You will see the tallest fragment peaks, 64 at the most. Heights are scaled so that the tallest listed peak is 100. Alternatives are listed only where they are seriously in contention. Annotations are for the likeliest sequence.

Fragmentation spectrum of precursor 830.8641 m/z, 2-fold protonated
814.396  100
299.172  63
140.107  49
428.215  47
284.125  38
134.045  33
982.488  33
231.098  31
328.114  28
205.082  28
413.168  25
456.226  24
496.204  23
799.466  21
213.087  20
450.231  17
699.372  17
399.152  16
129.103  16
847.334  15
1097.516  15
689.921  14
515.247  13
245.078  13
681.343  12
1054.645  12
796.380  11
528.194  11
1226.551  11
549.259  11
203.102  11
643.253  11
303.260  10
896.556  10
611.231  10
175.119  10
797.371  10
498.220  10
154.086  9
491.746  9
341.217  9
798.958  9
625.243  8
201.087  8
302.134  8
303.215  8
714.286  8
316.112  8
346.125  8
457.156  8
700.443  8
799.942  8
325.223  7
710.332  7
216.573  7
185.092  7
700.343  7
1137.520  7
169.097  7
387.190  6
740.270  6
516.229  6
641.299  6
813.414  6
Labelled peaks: y1 at 134.045; PA internal at 169.097; DP-28 internal at 185.092; EA internal at 201.087; ET-28 internal at 203.102; y2 at 205.082; DP internal at 213.087; ET internal at 231.098; DE internal at 245.078; DPA internal at 284.125; b2 at 299.172; TEA internal at 302.134; y3-18 at 316.112; DET-18 internal at 328.114; DET internal at 346.125; SK(prop)D internal at 387.190; DPAD internal at 399.152; PADE internal at 413.168; b3 at 428.215; b7^2 at 456.226; b8^2 at 491.746; b4-17 at 498.220; b4 at 515.247; ESK(prop)D internal at 516.229; b9^2 at 549.259; b5 at 699.372; b6-18 at 796.380; b6-17 at 797.371; b6 at 814.396; y8 at 847.334; b8 at 982.488; b9 at 1097.516; b10 at 1226.551
Rank 1: NK(prop)ESK(prop)DPADETEAD [0.85]
Calculated monoisotopic mass: 1659.7112 Da
Error: +1.5 ppm
Backbone bonds with an ion: 11 of 13
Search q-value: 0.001
Order not fixed by the main ion series: N1-K2, T11-E12

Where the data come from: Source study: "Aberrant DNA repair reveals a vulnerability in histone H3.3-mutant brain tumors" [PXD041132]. Taxon: Homo sapiens. The protein sample was treated with trypsin for digestion. The instrument was Q Exactive HF, and the fragmentation method was HCD.